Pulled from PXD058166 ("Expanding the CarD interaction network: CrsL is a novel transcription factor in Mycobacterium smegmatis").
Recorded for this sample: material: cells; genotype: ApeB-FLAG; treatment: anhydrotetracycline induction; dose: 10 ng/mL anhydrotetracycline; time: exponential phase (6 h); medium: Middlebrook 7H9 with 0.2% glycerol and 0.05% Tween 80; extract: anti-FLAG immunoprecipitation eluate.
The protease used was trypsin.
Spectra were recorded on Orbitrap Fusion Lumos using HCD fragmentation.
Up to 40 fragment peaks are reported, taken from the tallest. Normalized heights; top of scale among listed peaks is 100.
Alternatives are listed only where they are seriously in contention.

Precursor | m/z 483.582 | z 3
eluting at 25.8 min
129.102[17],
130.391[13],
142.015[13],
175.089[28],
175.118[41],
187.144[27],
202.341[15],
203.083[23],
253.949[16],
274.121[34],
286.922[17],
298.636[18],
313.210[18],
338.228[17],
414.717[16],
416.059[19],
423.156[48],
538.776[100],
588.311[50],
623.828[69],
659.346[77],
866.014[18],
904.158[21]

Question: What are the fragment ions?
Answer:
175.089,a2
175.118,y1
203.083,b2
274.121,b3
414.717,y7^2+
538.776,y9^2+
588.311,y10^2+
623.828,y11^2+
659.346,y12^2+

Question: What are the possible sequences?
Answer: MAAVFTAPERAER
Confidence: confident

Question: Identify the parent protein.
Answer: Polyketide synthase (pks, Q3L885), residues 678 to 690.

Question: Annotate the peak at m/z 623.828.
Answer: The ion observed at m/z 623.828 is y11^2+. It represents the last 11 residues (AVFTAPERAER), charge 2+.

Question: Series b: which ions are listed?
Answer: b2 and b3.